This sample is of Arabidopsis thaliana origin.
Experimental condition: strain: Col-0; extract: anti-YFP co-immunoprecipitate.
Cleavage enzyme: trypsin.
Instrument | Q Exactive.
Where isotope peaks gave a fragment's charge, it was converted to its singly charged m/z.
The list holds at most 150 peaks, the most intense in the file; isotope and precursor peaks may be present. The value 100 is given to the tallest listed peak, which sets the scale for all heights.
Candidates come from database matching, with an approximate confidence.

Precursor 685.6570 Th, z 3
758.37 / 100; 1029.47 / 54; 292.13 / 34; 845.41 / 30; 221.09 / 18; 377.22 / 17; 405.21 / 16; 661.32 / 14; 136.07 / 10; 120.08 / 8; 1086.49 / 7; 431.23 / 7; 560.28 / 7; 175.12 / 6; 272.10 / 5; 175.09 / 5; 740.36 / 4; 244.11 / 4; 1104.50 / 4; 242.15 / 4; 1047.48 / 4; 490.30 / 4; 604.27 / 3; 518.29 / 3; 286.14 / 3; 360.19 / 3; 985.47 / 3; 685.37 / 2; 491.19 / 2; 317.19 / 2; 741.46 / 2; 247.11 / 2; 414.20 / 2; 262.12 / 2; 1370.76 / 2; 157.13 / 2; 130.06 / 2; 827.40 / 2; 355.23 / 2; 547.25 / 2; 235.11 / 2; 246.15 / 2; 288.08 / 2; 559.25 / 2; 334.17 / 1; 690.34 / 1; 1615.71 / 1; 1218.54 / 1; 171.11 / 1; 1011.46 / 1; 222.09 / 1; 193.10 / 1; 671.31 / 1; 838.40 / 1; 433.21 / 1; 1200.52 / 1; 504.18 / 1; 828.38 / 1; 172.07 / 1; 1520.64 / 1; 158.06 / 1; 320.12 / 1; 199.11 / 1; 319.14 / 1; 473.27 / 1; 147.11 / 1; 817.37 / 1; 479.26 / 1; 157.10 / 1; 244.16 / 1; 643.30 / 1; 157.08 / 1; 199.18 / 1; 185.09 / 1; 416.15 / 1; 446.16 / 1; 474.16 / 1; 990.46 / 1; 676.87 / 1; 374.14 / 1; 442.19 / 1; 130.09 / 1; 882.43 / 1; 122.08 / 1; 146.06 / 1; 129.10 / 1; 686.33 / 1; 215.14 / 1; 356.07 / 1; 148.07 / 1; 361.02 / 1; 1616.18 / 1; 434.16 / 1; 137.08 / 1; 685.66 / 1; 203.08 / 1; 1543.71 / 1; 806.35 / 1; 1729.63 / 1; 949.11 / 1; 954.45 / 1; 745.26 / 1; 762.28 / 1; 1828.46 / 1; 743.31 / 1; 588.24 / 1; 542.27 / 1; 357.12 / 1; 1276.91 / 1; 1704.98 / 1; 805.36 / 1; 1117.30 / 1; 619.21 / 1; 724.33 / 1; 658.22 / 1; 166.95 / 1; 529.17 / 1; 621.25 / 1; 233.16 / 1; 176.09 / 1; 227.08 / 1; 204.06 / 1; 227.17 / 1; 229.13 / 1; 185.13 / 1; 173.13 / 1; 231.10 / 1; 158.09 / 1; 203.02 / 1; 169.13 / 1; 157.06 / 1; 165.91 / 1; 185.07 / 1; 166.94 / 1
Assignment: YGAIIGDFNGW(ox)SPTENAAR, probable
PTMs: oxidation on W11
Formula: C91H131N25O30
Theoretical neutral mass: 2053.9494 Da
Precursor error: -0.1 ppm
Bond coverage: 16 of 18
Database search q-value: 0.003
Measured neutral mass: 2053.949 Da
Residues whose order the peaks leave open: Y1-G2, G6-D7
Assigned peaks: 120.08 is immonium F, 136.07 is immonium Y, 137.08 is immonium Y 13C, 157.10 is int(SP-CO), 157.13 is int(AI-CO), 158.09 is y1-NH3, 171.11 is int(IG), 172.07 is int(NG), 175.12 is y1, 185.09 is int(SP), 185.13 is int(AI), 193.10 is a2, 199.11 is int(PT), 199.18 is int(II-CO), 203.08 is b2-H2O, 221.09 is b2, 222.09 is b2 13C, 227.17 is int(II), 229.13 is y2-NH3, 231.10 is int(TE), 242.15 is int(GAI), 246.15 is y2, 262.12 is int(FN), 286.14 is int(IGD), 292.13 is b3, 317.19 is y3, 319.14 is int(FNG), 320.12 is int(GDF), 355.23 is int(GAII), 374.14 is int(NGW(ox)), 377.22 is a4, 405.21 is b4, 414.20 is y4-NH3, 431.23 is y4, 433.21 is int(IGDF), 434.16 is int(GDFN), 442.19 is int(PTEN), 490.30 is a5, 518.29 is b5, 542.27 is y5-H2O, 560.28 is y5, 661.32 is y6, 690.34 is b7, 740.36 is y7-H2O, 758.37 is y7, 827.40 is y8-H2O, 828.38 is y8-NH3, 845.41 is y8, 990.46 is b10-H2O, 1029.47 is y9-H2O, 1047.48 is y9, 1086.49 is y10-H2O, 1104.50 is y10, 1200.52 is y11-H2O, 1218.54 is y11